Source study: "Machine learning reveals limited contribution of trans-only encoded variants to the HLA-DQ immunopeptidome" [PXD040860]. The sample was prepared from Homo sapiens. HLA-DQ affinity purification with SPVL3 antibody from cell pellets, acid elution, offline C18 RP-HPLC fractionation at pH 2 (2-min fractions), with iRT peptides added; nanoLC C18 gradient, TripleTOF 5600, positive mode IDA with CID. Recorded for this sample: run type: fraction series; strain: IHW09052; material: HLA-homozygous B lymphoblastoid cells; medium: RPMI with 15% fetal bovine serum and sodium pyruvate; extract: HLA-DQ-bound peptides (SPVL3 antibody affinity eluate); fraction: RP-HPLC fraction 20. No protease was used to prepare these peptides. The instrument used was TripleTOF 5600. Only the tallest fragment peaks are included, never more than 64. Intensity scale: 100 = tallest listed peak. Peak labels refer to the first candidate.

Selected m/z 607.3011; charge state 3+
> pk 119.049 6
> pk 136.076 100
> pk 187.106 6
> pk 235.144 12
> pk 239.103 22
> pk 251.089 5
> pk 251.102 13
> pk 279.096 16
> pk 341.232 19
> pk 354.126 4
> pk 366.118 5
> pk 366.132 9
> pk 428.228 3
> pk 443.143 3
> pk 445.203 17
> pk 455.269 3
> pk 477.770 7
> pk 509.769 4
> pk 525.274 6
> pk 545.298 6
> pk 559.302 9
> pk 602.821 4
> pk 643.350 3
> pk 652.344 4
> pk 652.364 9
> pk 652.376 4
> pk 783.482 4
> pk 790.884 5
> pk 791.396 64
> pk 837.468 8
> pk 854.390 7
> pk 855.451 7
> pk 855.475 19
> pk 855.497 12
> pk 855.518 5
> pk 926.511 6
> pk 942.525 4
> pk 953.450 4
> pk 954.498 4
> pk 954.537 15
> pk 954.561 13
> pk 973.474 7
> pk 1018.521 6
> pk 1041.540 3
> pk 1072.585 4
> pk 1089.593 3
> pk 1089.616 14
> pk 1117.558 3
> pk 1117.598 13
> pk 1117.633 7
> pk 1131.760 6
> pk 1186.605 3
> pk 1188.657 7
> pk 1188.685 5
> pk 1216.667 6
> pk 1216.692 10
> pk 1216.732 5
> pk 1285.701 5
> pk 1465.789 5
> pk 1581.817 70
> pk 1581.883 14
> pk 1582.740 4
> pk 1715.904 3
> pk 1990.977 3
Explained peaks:
y2 +YG 239.103
y3 +D 354.126
b3 +LAR 341.232
b8 855.475
b9 +V 954.537
b9++ 477.770
b10 +Y 1117.598
b10++ 559.302
b11 +V 1216.667
b12++ +S 652.344
b14++ +YD 791.396
b8-H2O 837.468
b12-H2O 1285.701
b12-H2O++ 643.350
VS internal 187.106
SY internal 251.102
YD internal 279.096
SYD internal 366.132
Imm-Y 136.076
Top candidate: LARPKSSDVYVSYDYG
Certainty: 99%
Not ruled out: none close
Modifications: none | Elemental formula: C82H122N20O27 | Theoretical neutral mass: 1818.8788 Da | Mass error: +1.5 ppm | From protein: Sortilin-related receptor (SORL1, Q92673) | Position in protein: 127-142 | Protein's organism: Homo sapiens | Observed mass: 1818.881 Da | Order not fixed by the main ion series: L1-R3, P4-D8, Y15-G16